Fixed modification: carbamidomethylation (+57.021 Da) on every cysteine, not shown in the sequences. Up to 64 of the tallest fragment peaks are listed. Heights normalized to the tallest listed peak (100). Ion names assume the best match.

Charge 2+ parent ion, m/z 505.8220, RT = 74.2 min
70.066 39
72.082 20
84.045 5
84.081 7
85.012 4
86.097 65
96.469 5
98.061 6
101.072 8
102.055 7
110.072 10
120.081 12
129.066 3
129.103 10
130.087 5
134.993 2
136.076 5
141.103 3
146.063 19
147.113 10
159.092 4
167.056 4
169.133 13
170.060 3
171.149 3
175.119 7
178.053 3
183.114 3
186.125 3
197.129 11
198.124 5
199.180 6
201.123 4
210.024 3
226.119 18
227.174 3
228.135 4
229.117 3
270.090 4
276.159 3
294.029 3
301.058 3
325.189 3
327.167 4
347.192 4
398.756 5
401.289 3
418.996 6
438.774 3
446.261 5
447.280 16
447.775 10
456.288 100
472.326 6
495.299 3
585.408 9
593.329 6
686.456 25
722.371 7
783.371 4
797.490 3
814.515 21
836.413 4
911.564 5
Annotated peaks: immonium P 70.066 | immonium V 72.082 | immonium Q-NH3 84.045 | immonium L/I 86.097 | immonium Q 101.072 | a2 169.133 | y1 175.119 | b2 197.129 | internal PQ-CO 198.124 | internal IL-CO 199.180 | internal PQ 226.119 | internal IL 227.174 | b3 325.189 | internal PQT 327.167 | y7-H2O++ 398.756 | y3 401.289 | y8-H2O++ 447.280 | y8-NH3++ 447.775 | y8++ 456.288 | y4 472.326 | y5 585.408 | b6-NH3 593.329 | y6 686.456 | y7-NH3 797.490 | y7 814.515 | y8 911.564
Possible peptides:
#1 VPQTLAILR, very high
Bond coverage: 7 of 8
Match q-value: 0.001

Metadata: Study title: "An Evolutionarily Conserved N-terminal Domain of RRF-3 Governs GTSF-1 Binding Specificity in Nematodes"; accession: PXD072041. Organisms in this study: Caenorhabditis briggsae and Pristionchus pacificus. Sample conditions: material: whole animals (gravid adults); genotype: wild type; treatment: IgG control (rabbit IgG); time: adult; extract: immunoprecipitation. Protease for the digest: trypsin. Acquisition: HCD on Q Exactive Plus.